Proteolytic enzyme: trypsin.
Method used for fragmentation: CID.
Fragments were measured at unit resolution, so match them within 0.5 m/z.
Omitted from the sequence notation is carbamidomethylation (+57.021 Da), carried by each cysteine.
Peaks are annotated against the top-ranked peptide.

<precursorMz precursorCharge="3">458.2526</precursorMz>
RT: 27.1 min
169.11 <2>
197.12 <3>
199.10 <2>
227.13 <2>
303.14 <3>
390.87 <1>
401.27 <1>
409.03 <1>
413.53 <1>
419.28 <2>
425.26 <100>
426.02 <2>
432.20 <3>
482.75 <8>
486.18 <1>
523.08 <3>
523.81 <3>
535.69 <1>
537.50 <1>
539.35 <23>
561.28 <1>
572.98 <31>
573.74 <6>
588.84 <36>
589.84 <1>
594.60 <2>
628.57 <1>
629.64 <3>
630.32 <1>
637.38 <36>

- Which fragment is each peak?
  y2 303.14, y8++ 482.75, y9++ 539.35, y10++ 588.84, y11++ 637.38, y11+++ 425.26, b2 197.12, a2 169.11

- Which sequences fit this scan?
  VPVITSSKEEQR
Certainty: 0.99

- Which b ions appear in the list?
  b2.

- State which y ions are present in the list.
  y2, y8, y9, y10 and y11.

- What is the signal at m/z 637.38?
  m/z 637.38 is identified as y11++, representing the last 11 residues (PVITSSKEEQR), charge 2+.